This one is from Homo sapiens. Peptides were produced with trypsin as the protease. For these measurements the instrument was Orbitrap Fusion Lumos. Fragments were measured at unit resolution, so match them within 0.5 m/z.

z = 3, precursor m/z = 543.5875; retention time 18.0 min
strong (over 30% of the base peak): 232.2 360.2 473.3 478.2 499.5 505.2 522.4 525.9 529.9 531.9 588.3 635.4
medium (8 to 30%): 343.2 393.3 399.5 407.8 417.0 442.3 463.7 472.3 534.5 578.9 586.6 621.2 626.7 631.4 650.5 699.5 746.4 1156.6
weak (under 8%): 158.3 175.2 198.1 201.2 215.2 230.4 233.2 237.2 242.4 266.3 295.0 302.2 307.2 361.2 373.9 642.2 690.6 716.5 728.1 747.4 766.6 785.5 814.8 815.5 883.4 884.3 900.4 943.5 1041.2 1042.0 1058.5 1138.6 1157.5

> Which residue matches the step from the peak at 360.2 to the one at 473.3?
Difference 113.1, in line with leucine or isoleucine (L/I) (residue mass 113.1).

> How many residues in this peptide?
A total of 12 residues.

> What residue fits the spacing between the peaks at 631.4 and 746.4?
The separation is 115.0, consistent with aspartate (D) at residue mass 115.0.

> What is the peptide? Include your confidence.
1. [TMT6plex]-LSNSDS[Phospho]QDIQGR, firm

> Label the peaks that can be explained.
175.2  y1
232.2  y2
237.2  y4^2
295.0  y5^2
343.2  b1 or y3-NH3
360.2  y3
361.2  y3 M+1
373.9  b5^2
393.3  y7-H3PO4^2
442.3  y7^2
472.3  b7-H3PO4^2
473.3  y4
499.5  y8^2
529.9  b8-H3PO4^2
578.9  b8^2
586.6  b9-H3PO4^2
588.3  y5
631.4  b4
635.4  b9^2
650.5  b10-H3PO4^2
690.6  b10-H2O^2
699.5  b10^2
716.5  y6
728.1  b11^2
746.4  b5
747.4  b5 M+1
785.5  y7-H3PO4
815.5  b6-H3PO4
883.4  y7
900.4  y8-H3PO4
943.5  b7-H3PO4
1058.5  b8-H3PO4
1156.6  b8
1157.5  b8 M+1